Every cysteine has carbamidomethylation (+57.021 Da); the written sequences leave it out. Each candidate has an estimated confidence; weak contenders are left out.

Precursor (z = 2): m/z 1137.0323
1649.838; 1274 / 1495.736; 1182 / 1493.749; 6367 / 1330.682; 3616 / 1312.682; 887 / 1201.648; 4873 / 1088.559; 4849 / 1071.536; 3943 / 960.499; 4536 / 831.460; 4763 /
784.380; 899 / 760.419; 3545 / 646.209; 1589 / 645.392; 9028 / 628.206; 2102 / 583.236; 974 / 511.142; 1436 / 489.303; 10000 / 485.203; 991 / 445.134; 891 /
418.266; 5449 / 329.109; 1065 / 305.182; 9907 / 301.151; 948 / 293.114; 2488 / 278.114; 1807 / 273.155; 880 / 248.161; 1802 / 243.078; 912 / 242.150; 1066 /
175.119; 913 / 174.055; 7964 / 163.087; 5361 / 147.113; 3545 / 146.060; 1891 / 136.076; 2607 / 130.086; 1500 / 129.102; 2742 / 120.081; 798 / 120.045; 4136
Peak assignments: 129.102 [y1-H2O], 130.086 [y1-NH3], 136.076 [immonium Y], 147.113 [y1], 163.087 [a1], 242.150 [internal-IQ], 248.161 [y2], 278.114 [b2], 293.114 [internal-YE], 301.151 [internal-GSGV], 305.182 [y3], 418.266 [y4], 489.303 [y5], 645.392 [y7], 760.419 [y8], 831.460 [y9], 960.499 [y10], 1071.536 [y11-NH3], 1088.559 [y11], 1201.648 [y12], 1312.682 [y13-H2O], 1330.682 [y13], 1493.749 [y14], 1649.838 [y16]
Peptide call: W[Trp->Kynurenin]SSDGSGVYEIQEADGVAIGTK (90%)
Modifications: oxidation to kynurenine on W1
Molecular formula: C97H149N25O38
Mass error: +0.2 ppm
Explained intensity: 77%
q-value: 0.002
Order not fixed by the main ion series: W1-S2, S3-S6, G7-V8, G16-V17

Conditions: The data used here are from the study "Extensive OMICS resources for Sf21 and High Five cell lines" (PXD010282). The study's record names Spodoptera frugiperda and Trichoplusia ni. The sample: strain: Sf21; material: cells; extract: tryptic peptides, high pH reversed-phase prefractionated; method: MaxQuant Andromeda peak list, HCD FTMS. The proteins underwent trypsin digestion. Fragment m/z values are singly charged equivalents where a charge could be assigned, and as recorded otherwise.